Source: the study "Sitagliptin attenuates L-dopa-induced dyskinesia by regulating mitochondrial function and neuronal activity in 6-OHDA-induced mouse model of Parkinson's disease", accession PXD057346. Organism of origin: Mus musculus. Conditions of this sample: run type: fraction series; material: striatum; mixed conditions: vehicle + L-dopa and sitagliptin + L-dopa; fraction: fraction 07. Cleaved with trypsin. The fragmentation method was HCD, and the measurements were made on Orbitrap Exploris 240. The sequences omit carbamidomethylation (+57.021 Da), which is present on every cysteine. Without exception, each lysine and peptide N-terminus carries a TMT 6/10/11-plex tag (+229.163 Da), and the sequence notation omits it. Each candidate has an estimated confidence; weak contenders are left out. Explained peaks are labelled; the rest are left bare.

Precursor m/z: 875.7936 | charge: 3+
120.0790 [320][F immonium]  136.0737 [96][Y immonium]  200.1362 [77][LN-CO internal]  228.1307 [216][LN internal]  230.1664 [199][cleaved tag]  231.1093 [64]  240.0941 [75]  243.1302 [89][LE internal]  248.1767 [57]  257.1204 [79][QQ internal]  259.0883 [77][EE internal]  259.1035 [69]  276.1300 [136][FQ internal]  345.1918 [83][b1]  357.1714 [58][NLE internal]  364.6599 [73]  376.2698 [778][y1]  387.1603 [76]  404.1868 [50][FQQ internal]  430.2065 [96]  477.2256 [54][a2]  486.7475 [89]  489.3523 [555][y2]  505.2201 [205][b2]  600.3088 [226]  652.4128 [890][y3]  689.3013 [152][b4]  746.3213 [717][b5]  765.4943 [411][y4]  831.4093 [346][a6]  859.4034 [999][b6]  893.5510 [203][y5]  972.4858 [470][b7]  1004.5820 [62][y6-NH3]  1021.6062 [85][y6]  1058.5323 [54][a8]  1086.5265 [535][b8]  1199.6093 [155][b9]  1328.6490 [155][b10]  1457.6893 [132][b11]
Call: DCPSGILNLEEFQQLYIK (prob. 0.99)
Modified residues: only the fixed ones
Formula: C113[13C]8H191N25[15N]2O35S
Precursor mass error: -12.8 ppm
Protein's organism: Mus musculus
Measured neutral mass: 2624.359 Da
Order not fixed by the main ion series: P3-S4